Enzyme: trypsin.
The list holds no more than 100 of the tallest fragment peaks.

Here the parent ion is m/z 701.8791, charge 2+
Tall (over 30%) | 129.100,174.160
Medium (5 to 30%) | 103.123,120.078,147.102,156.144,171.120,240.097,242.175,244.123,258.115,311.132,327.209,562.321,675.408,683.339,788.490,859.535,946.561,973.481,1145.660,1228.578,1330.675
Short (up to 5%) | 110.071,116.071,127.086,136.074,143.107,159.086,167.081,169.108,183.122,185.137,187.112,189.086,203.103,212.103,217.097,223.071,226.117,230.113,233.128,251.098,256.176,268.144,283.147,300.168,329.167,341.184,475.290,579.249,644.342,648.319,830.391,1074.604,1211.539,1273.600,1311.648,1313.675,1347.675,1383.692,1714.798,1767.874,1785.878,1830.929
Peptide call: EQAQSALLSSQLK
Confidence: 0.99
Modified residues: none
Chemical formula: C59H103N17O22
Precursor error: -1.9 ppm
Measured neutral mass: 1401.744 Da
Order not fixed by the main ion series: E1-Q2, A3-Q4, S10-K13
Fragment assignments:
475.290	y4+
562.321	y5+
675.408	y6+
788.490	y7+
859.535	y8+
946.561	y9+
1145.660	y11+
240.097	b2-H2O+
311.132	b3-H2O+
230.113	a2+